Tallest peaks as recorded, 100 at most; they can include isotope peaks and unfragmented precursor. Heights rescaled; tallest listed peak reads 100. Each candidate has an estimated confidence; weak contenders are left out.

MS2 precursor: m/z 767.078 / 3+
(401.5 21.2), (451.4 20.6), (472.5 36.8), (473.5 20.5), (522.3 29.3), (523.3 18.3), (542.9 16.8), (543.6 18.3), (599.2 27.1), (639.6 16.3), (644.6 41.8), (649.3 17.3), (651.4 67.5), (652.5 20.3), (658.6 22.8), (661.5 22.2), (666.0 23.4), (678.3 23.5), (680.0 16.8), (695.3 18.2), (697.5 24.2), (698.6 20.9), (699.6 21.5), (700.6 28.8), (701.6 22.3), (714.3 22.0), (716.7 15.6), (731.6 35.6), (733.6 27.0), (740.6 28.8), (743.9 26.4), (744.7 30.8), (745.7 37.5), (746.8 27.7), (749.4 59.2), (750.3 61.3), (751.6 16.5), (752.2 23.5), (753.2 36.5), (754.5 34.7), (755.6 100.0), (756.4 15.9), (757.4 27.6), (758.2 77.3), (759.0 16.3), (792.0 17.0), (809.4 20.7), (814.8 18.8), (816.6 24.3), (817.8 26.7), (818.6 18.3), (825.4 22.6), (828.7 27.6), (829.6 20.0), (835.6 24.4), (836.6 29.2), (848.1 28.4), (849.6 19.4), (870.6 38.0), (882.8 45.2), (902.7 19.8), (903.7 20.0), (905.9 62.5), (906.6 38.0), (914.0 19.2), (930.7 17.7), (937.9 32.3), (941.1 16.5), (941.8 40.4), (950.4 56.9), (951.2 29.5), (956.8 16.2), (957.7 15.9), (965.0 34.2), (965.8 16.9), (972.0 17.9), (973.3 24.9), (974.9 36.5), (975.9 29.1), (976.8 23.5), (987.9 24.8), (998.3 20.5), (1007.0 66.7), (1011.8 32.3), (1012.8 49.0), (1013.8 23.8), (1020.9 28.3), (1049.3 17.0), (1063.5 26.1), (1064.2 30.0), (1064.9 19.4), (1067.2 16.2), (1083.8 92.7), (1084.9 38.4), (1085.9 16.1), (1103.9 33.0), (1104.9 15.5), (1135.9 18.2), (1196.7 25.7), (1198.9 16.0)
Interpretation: LQLASEDIAAALEDQSTAALLR - 0.99
Elemental formula: C98H167N27O36
Intensity explained: 31%
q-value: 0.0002
Order not shown by the fragments: L1-L3, S5-I8, D14-Q15
Identified fragments: {"401.5": "y3", "472.5": "y4", "543.6": "y5", "599.2": "b12^2", "644.6": "y6", "680.0": "y13^2", "731.6": "y7", "828.7": "b16^2", "870.6": "b8", "905.9": "b18-H2O^2", "937.9": "y18^2", "941.8": "b9", "950.4": "b19^2", "973.3": "y19^2", "974.9": "y9", "975.9": "y9 iso1", "1007.0": "b20^2", "1012.8": "b10", "1013.8": "b10 iso1", "1063.5": "b21^2", "1083.8": "b11", "1084.9": "b11 iso1", "1103.9": "y10", "1104.9": "y10 iso1"}

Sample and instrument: Organism(s): Selaginella moellendorffii. The sample: run type: fraction series; material: green tissue; extract: native protein extract, size exclusion chromatography; fraction: SEC fraction 04. Protease: trypsin. Source instrument: Orbitrap Fusion Lumos. Fragment masses are of low resolution, good to about 0.5 m/z.